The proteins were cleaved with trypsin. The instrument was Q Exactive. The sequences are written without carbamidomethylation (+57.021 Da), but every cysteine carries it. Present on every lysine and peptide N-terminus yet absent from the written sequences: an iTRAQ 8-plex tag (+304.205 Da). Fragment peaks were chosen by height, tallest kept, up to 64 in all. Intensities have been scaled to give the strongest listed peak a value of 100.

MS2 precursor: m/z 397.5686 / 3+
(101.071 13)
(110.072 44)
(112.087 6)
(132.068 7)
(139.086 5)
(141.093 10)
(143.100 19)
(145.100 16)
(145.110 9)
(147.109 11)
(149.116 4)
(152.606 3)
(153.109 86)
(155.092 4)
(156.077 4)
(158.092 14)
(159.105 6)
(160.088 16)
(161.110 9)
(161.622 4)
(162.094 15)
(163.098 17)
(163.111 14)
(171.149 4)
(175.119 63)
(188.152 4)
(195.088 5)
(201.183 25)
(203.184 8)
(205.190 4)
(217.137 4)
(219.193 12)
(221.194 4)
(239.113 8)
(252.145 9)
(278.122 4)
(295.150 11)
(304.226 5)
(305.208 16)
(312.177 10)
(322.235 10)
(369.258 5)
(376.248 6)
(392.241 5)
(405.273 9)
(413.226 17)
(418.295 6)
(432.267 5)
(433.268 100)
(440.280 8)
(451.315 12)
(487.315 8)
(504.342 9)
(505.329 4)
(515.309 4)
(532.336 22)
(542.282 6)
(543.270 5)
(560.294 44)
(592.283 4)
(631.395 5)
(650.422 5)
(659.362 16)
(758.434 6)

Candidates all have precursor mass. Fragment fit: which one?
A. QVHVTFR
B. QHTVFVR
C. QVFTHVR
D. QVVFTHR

It is D, QVVFTHR.

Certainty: 0.99
Interpreted peaks:
y1: 175.119
y2: 312.177
y3: 413.226
y4: 560.294
y5: 659.362
y6: 758.434
b1: 433.268
b2: 532.336
y1-NH3: 158.092
y2-NH3: 295.150
y4-H2O: 542.282
y4-NH3: 543.270
b2-NH3: 515.309
a1: 405.273
a2: 504.342
int TH: 239.113
immonium Q: 101.071
immonium H: 110.072
immonium R-NH3: 112.087